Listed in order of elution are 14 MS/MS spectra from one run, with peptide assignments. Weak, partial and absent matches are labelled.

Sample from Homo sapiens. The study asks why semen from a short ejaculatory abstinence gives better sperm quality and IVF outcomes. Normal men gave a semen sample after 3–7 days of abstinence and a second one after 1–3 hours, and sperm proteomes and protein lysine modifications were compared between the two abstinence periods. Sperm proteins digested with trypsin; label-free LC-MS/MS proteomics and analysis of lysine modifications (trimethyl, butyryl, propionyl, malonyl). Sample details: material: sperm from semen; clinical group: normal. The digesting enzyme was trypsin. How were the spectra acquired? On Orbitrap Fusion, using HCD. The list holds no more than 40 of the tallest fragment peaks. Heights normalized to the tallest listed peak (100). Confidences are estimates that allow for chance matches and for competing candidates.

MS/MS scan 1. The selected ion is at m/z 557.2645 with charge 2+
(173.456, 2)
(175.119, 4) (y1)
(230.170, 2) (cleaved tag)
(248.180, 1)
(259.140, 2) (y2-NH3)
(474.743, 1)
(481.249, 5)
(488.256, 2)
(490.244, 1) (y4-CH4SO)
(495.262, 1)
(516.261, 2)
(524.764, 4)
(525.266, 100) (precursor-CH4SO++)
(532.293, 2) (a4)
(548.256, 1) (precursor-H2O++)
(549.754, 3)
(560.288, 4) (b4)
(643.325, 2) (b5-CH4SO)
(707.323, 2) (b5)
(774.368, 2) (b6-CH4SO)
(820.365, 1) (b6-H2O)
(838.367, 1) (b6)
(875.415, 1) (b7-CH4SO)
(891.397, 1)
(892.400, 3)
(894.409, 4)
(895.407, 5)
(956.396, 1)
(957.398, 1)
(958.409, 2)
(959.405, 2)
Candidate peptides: {"(+229.16)-GSGEM(+15.99)MTR": "85%"}
Calculated mass: 1112.5157 Da
Source protein: Dynamin-like GTPase OPA1, mitochondrial (OPA1, O60313)
Species: Homo sapiens
Residues the ladder does not order: G1-E4

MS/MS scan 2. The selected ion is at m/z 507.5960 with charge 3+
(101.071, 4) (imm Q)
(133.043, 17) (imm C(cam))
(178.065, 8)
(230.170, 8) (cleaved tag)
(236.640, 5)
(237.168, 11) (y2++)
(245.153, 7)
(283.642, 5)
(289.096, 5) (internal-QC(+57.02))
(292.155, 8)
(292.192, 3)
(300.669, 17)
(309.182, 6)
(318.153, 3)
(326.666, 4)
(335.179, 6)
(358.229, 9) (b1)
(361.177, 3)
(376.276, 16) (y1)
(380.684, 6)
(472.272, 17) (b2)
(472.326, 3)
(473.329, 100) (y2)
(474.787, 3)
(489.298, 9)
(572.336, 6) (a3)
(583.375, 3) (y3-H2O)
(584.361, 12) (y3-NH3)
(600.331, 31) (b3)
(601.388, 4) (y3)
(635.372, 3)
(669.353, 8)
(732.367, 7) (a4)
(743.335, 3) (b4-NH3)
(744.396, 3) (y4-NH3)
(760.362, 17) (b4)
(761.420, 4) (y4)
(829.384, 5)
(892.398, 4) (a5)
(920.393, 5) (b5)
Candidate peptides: {"(+229.16)-QNQC(+57.02)C(+57.02)QPK(+229.16)": "99%"}
Calculated mass: 1519.7641 Da
Source protein: Sperm mitochondrial-associated cysteine-rich protein (SMCP, P49901)
Species: Homo sapiens
Residues the ladder does not order: none

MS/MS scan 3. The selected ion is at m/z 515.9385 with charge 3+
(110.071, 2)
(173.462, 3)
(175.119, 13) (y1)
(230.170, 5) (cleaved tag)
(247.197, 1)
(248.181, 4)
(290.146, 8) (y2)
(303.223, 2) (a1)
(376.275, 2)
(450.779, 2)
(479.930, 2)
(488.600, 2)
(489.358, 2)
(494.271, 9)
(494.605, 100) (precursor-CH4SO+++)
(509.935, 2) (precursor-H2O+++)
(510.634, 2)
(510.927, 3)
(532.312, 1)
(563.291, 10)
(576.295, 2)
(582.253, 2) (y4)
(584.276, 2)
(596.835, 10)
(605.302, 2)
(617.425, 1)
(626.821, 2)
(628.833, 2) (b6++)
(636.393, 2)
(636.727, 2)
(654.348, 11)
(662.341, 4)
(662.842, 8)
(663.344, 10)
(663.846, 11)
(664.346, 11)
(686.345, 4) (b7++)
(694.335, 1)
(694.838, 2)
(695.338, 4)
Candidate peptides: {"(+229.16)-TM(+15.99)K(+229.16)EYEDR": "90%"}
Calculated mass: 1544.7910 Da
Source protein: Dynein axonemal heavy chain 10 (DNAH10, Q8IVF4)
Species: Homo sapiens
Residues the ladder does not order: T1-E4, Y5-E6

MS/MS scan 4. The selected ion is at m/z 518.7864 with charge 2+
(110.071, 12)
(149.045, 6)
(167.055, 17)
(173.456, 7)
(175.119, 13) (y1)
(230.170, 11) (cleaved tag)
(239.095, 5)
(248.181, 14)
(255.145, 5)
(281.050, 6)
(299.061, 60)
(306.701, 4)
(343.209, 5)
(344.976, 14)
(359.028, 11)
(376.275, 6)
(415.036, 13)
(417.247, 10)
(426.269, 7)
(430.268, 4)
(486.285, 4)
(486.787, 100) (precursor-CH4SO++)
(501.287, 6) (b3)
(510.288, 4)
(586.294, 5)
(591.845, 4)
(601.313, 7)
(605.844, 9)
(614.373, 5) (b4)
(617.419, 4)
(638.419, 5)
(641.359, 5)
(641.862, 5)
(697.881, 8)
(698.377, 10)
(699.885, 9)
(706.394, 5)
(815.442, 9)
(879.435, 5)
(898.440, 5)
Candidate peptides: {"(+229.16)-AAELM(+15.99)TR": "90%"}
Calculated mass: 1035.5586 Da
Source protein: Afadin (AFDN, P55196)
Species: Homo sapiens
Residues the ladder does not order: A1-E3, M5-T6

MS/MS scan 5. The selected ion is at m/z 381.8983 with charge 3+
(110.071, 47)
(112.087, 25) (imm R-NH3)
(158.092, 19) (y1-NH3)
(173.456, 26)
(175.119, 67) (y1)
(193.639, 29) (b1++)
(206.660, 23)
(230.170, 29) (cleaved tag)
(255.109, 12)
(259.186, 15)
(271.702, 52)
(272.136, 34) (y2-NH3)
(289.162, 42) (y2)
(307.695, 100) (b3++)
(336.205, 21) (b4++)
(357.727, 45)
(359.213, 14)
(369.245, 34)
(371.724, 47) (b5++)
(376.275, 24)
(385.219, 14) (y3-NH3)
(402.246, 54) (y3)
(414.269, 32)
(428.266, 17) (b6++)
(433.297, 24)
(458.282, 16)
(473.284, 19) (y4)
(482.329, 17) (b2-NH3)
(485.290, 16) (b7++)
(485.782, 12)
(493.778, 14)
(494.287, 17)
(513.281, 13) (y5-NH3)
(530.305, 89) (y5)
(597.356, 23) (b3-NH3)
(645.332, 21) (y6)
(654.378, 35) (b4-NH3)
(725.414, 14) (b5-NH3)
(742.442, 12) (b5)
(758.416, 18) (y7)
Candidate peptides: {"(+229.16)-RLDGALNR": "40%", "(+229.16)-RLDGAINR": "40%", "(+229.16)-RIDQLNR": "20%"}

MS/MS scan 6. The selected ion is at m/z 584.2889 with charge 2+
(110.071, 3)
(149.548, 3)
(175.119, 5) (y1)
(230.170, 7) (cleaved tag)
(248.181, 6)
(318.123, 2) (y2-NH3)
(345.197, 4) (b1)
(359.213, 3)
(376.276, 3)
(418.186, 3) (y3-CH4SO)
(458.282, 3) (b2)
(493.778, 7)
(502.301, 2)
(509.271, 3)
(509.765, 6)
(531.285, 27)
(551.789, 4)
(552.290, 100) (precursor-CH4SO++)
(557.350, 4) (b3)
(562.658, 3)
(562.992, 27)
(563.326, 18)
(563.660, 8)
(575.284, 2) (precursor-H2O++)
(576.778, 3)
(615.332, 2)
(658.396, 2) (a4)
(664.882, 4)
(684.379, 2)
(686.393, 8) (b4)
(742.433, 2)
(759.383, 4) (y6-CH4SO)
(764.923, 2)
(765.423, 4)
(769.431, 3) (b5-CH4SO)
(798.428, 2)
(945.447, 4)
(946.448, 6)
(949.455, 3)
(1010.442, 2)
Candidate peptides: {"(+229.16)-DLVEM(+15.99)C(+57.02)R": "90%"}
Calculated mass: 1166.5627 Da
Source protein: Vacuolar protein sorting-associated protein 35 (VPS35, Q96QK1)
Species: Homo sapiens
Residues the ladder does not order: M5-C6

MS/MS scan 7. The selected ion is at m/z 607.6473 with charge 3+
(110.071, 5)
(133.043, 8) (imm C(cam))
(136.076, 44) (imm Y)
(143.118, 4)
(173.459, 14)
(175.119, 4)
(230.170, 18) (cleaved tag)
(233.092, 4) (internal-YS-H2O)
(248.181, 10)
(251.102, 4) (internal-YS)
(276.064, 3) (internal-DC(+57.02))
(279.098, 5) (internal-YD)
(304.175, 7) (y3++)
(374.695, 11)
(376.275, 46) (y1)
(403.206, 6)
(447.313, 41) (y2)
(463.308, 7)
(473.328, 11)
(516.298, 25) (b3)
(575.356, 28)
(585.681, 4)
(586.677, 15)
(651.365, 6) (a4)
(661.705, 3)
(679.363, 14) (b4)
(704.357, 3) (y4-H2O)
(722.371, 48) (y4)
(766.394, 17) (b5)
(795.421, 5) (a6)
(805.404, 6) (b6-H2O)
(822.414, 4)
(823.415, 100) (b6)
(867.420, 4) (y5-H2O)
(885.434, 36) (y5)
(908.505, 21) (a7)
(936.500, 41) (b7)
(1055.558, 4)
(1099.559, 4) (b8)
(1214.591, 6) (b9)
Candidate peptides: {"(+229.16)-TGQYSGIYDC(+57.02)AK(+229.16)": "99%"}
Calculated mass: 1819.9180 Da
Source protein: Mitochondrial adenyl nucleotide antiporter SLC25A24 (SLC25A24, Q6NUK1)
Species: Homo sapiens
Residues the ladder does not order: T1-Q3

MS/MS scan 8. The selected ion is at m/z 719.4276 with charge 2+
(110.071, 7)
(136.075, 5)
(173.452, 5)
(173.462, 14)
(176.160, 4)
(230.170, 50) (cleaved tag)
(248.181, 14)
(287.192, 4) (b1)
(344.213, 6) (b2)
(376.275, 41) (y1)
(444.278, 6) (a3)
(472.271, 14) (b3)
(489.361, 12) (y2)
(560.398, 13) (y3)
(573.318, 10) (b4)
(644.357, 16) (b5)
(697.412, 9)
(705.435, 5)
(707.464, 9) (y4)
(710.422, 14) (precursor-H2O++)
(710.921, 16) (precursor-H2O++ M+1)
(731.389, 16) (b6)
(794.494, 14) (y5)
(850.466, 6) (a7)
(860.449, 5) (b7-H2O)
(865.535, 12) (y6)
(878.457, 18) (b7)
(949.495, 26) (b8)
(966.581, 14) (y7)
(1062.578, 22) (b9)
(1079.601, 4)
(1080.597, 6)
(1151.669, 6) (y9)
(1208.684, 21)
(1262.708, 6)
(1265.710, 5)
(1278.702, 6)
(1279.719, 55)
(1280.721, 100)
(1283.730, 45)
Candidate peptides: {"(+229.16)-GGQTASFALK(+229.16)": "99%"}
Calculated mass: 1436.8393 Da
Source protein: GTP-binding protein 1 (GTPBP1, O00178)
Species: Homo sapiens
Residues the ladder does not order: none

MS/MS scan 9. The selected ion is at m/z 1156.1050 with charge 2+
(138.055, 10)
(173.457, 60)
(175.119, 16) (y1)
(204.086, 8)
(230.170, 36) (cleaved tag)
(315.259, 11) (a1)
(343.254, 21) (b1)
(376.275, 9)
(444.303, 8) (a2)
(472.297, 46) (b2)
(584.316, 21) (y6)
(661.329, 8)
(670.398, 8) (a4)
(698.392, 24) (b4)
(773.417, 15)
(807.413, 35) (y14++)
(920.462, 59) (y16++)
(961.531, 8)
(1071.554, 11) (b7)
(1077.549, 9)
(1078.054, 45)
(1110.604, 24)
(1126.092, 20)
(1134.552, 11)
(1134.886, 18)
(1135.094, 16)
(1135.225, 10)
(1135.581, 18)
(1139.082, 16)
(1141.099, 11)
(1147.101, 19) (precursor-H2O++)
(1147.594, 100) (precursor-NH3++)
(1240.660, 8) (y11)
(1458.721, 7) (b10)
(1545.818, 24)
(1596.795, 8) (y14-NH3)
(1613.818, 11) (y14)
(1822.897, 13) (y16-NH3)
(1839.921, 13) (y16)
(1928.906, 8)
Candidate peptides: {"(+229.16)-IEPEPFENC(+57.02)LLRPGSPAR": "90%"}
Calculated mass: 2310.1993 Da
Source protein: Glutathione synthetase (GSS, P48637)
Species: Homo sapiens
Residues the ladder does not order: P3-E4, P5-E7, N8-L10, L11-R12, P13-A17

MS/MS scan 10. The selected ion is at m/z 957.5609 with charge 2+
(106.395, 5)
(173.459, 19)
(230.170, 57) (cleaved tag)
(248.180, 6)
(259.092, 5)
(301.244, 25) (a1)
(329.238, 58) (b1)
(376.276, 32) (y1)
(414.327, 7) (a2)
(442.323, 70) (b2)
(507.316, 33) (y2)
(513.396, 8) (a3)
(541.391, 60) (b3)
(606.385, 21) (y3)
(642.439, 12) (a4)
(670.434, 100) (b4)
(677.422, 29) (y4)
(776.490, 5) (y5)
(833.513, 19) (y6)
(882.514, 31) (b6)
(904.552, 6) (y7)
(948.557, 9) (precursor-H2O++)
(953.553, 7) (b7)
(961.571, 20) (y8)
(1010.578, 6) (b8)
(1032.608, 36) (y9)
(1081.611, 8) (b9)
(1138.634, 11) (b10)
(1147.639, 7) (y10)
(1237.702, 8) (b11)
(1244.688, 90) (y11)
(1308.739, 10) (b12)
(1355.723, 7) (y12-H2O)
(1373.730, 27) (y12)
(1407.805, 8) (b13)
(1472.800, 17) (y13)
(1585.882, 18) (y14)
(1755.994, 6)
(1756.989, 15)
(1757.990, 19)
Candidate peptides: {"(+229.16)-VLVEPDAGAGVAVMK(+229.16)": "99%"}
Calculated mass: 1913.1062 Da
Source protein: Enoyl-CoA delta isomerase 1, mitochondrial (ECI1, P42126)
Species: Homo sapiens
Residues the ladder does not order: none

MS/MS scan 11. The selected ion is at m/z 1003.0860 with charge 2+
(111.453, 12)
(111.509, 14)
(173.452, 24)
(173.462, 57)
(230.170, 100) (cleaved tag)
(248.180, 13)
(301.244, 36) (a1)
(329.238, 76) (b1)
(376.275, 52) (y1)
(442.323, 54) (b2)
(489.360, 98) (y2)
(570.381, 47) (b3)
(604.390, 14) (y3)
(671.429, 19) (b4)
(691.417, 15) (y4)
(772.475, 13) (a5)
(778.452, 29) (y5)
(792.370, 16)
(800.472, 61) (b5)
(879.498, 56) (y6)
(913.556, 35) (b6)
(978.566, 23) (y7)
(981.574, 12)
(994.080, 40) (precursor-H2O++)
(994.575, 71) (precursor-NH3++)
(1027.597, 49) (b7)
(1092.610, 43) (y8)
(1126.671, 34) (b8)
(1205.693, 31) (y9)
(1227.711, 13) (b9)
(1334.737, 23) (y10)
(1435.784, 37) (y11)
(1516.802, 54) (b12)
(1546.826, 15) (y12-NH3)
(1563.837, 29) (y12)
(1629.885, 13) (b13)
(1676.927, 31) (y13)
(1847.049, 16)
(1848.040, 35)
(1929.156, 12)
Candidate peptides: {"(+229.16)-VIQTELNVTSSDLK(+229.16)": "99%"}
Calculated mass: 2004.1509 Da
Source protein: Fibrous sheath-interacting protein 2 (FSIP2, Q5CZC0)
Species: Homo sapiens
Residues the ladder does not order: none

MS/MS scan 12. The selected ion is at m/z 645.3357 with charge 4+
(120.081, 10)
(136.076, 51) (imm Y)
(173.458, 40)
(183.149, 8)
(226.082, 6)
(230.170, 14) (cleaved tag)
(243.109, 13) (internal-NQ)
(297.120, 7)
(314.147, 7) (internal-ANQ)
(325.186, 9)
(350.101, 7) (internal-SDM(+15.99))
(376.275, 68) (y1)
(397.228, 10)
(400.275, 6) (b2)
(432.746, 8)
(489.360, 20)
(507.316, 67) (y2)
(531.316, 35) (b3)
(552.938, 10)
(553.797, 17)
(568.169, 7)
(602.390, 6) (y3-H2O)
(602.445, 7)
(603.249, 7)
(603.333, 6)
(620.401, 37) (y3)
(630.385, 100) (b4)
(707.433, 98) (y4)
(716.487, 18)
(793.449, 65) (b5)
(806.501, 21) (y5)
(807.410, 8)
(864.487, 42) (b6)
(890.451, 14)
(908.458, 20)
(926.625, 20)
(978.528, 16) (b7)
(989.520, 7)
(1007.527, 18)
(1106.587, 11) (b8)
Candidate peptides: {"(+229.16)-GLMVYANQVASDM(+15.99)M(+15.99)VSLMK(+229.16)": "99%"}
Calculated mass: 2577.3081 Da
Source protein: A-kinase anchor protein 4 (AKAP4, Q5JQC9)
Species: Homo sapiens
Residues the ladder does not order: G1-L2, V9-M14

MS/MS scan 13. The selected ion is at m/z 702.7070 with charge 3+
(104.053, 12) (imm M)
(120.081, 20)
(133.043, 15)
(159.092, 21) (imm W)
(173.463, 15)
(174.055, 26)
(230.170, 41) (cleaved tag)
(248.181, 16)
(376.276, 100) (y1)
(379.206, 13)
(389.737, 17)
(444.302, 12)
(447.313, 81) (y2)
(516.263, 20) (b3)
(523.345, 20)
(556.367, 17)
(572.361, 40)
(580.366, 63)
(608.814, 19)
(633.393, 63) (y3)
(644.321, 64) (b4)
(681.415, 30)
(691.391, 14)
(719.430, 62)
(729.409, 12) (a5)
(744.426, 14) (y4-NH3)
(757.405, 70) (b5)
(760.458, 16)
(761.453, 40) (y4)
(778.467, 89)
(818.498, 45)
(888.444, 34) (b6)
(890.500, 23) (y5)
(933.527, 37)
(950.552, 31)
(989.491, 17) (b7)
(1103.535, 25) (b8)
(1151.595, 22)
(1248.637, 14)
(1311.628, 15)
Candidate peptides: {"(+229.16)-GNDQIMTNLEQWAK(+229.16)": "99%"}
Calculated mass: 2105.0981 Da
Source protein: Polyamine-modulated factor 1-binding protein 1 (PMFBP1, Q8TBY8)
Species: Homo sapiens
Residues the ladder does not order: G1-D3

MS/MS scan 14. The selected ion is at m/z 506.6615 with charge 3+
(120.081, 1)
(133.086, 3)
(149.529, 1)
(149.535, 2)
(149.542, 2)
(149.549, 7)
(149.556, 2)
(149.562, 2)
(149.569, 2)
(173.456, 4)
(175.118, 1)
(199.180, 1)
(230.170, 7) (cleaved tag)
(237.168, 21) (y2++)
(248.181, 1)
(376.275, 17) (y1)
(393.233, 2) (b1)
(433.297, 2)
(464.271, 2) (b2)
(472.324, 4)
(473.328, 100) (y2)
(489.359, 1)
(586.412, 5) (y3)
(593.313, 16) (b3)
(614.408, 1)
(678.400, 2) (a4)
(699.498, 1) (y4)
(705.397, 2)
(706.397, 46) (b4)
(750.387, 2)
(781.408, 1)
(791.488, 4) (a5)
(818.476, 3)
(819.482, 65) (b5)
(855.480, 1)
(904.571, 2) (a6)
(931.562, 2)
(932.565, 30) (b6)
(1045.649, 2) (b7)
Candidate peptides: {"(+229.16)-YAELLLIPK(+229.16)": "99%"}
Calculated mass: 1516.9634 Da
Source protein: Probable E3 ubiquitin-protein ligase HERC1 (HERC1, Q15751)
Species: Homo sapiens
Residues the ladder does not order: none